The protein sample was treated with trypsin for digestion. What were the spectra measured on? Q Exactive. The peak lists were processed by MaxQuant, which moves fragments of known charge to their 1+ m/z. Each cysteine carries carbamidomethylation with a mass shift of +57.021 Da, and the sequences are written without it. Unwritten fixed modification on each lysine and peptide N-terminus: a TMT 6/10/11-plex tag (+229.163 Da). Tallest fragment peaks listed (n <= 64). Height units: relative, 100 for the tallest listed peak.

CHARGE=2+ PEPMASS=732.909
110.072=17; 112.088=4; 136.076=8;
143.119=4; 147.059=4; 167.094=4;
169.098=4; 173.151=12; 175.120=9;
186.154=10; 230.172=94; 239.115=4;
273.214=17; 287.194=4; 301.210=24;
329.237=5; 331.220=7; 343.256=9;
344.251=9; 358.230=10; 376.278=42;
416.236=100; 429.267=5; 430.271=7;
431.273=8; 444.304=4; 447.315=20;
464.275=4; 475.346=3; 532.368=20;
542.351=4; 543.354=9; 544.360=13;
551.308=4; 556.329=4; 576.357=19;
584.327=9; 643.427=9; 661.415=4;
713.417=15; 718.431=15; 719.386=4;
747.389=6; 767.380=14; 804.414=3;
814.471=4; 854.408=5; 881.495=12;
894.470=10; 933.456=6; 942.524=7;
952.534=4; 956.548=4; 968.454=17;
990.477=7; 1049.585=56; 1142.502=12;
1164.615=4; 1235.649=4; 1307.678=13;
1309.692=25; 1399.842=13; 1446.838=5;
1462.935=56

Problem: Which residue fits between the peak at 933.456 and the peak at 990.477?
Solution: Delta = 57.021; match: glycine (G) (residue mass 57.021).

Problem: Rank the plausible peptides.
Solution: ADPAYGEGVK
How sure: 0.99

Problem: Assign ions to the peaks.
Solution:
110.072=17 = ?; 112.088=4 = ?; 136.076=8 = imm. Y;
143.119=4 = ?; 147.059=4 = ?; 167.094=4 = ?;
169.098=4 = ?; 173.151=12 = ?; 175.120=9 = ?;
186.154=10 = ?; 230.172=94 = whole tag; 239.115=4 = ?;
273.214=17 = a1; 287.194=4 = ?; 301.210=24 = b1;
329.237=5 = ?; 331.220=7 = ?; 343.256=9 = ?;
344.251=9 = ?; 358.230=10 = ?; 376.278=42 = y1;
416.236=100 = b2; 429.267=5 = ?; 430.271=7 = ?;
431.273=8 = ?; 444.304=4 = ?; 447.315=20 = ?;
464.275=4 = ?; 475.346=3 = y2; 532.368=20 = y3;
542.351=4 = ?; 543.354=9 = ?; 544.360=13 = ?;
551.308=4 = ?; 556.329=4 = a4; 576.357=19 = ?;
584.327=9 = b4; 643.427=9 = ?; 661.415=4 = y4;
713.417=15 = ?; 718.431=15 = y5; 719.386=4 = ?;
747.389=6 = b5; 767.380=14 = ?; 804.414=3 = b6;
814.471=4 = ?; 854.408=5 = ?; 881.495=12 = y6;
894.470=10 = ?; 933.456=6 = b7; 942.524=7 = ?;
952.534=4 = y7; 956.548=4 = ?; 968.454=17 = ?;
990.477=7 = b8; 1049.585=56 = y8; 1142.502=12 = ?;
1164.615=4 = y9; 1235.649=4 = ?; 1307.678=13 = ?;
1309.692=25 = ?; 1399.842=13 = ?; 1446.838=5 = ?;
1462.935=56 = ?

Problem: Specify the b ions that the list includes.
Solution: b1, b2, b4, b5, b6, b7 and b8.